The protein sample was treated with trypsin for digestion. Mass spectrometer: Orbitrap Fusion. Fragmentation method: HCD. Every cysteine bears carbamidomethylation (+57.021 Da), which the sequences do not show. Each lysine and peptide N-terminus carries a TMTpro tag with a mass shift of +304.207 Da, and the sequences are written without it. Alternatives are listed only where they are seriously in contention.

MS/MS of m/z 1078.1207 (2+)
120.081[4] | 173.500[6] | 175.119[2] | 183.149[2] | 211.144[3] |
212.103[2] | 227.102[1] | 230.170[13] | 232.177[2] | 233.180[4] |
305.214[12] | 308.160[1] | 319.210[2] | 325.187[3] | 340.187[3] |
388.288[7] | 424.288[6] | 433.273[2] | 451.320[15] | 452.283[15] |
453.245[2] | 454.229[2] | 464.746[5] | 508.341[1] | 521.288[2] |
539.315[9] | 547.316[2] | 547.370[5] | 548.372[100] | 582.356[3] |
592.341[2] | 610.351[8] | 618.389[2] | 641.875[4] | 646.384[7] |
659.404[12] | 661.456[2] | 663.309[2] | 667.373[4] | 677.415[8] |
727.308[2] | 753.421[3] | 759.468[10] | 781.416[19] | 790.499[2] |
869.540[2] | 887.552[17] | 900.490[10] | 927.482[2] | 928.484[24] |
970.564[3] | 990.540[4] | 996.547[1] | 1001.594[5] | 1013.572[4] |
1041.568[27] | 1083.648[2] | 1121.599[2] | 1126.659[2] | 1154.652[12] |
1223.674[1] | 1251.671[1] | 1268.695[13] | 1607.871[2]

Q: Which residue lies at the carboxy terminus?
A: K, that is, lysine.

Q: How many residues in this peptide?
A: Residues: 14.

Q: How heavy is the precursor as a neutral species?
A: Result 2154.227 Da; calc: (m/z − 1.00728) × 2.

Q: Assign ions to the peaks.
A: 451.32 = y1 +K; 548.37 = y2 +P; 677.42 = y3 +E; 790.50 = y4 +L; 887.55 = y5 +P; 1001.59 = y6 +N; 452.28 = b1 +F; 539.32 = b2 +S; 610.35 = b3 +A; 667.37 = b4 +G; 781.42 = b5 +N; 928.48 = b6 +F; 1041.57 = b7 +L; 1154.65 = b8 +I; 1268.70 = b9 +N; 1607.87 = b12 +PLE; 659.40 = y3-H2O; 869.54 = y5-H2O; 592.34 = b3-H2O; 1251.67 = b9-NH3; 424.29 = a1; 582.36 = a3; 753.42 = a5; 900.49 = a6; 1013.57 = a7; 1126.66 = a8; 183.15 = internal PL-CO; 211.14 = internal PL; 212.10 = internal NP; 227.10 = internal EP; 325.19 = internal INP; 340.19 = internal PLE; 454.23 = internal NPLE; 120.08 = F immonium; 305.21 = cleaved tag

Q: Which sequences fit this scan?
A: FSAGNFLINPLEPK
Estimated confidence: 0.99

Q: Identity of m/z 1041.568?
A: The ion b7 accounts for m/z 1041.568: the first 7 residues (FSAGNFL), charge 1+.